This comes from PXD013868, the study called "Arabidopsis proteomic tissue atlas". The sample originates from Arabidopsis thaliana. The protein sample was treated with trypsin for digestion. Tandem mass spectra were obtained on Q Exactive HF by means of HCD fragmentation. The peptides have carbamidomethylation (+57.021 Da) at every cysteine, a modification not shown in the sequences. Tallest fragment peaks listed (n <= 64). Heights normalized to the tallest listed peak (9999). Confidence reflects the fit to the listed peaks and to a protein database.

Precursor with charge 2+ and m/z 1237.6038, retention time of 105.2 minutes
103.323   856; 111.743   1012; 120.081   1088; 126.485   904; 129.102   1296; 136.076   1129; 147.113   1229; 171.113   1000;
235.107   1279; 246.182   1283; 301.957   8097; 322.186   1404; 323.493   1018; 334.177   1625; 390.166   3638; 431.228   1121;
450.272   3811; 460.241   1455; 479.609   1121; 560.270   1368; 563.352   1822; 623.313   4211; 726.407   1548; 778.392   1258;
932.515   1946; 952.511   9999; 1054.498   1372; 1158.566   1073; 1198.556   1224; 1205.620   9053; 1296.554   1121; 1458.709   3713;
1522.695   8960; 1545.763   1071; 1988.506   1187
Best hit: RVFIM[Oxidation]DNCEDIIPEYLGFVK - high, 90%
Modified residues: oxidation on M5 | Explained intensity: 53% | Cleavages seen: 8 of 19 | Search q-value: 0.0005 | Neutral mass: 2473.193 Da | Residues the ladder does not order: R1-D6, N7-D10, P13-E14, G17-F18
Identified fragments: 147.113 y1, 246.182 y2, 450.272 y4, 563.352 y5, 726.407 y6, 952.511 y8, 778.392 b6, 1296.554 b10, 1522.695 b12, 129.102 y1-H2O, 1458.709 b12-CH4SO, 334.177 internal YLG, 390.166 internal PEY, 560.270 internal PEYLG, 120.081 immonium F, 136.076 immonium Y